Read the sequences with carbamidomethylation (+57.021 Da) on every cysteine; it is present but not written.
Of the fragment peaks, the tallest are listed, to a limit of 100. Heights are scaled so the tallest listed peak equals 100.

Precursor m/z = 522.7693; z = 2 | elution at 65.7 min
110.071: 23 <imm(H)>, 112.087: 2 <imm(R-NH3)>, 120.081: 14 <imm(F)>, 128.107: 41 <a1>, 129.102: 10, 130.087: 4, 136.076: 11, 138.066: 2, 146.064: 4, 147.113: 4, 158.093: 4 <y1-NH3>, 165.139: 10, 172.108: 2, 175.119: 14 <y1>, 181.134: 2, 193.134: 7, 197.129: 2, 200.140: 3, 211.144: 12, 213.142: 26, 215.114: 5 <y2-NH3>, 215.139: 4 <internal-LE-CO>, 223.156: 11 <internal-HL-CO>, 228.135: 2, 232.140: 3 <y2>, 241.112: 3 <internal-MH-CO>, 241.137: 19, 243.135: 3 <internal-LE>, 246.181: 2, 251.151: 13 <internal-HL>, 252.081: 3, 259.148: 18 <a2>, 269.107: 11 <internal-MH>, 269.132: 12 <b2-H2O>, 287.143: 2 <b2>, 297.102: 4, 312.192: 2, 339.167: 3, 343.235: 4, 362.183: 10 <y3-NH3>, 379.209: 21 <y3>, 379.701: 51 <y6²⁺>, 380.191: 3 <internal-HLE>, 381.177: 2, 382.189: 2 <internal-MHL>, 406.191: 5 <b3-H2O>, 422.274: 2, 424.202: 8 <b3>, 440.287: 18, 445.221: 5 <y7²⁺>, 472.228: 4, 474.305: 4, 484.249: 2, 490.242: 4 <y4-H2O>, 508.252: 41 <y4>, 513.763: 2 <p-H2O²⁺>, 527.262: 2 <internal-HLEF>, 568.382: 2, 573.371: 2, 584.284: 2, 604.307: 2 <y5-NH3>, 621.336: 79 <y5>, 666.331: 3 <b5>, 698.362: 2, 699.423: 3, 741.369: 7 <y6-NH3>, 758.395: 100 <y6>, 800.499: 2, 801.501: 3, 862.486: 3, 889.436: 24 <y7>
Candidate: [+42.0106]-LMHLEFGR, 99%
Mass error: +1.7 ppm; Bond coverage: 7 of 7; Taxon: Homo sapiens; Measured neutral mass: 1043.524 Da; Residues whose order the peaks leave open: none

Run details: Biological source: Homo sapiens. The sample: clinical group: histologically normal; time: adult; material: prostate; extract: SDS-PAGE gel protein fractionation; method: gel fractionation, LTQ Orbitrap Elite; fraction: 05. Protease used: trypsin. The fragments were produced by HCD.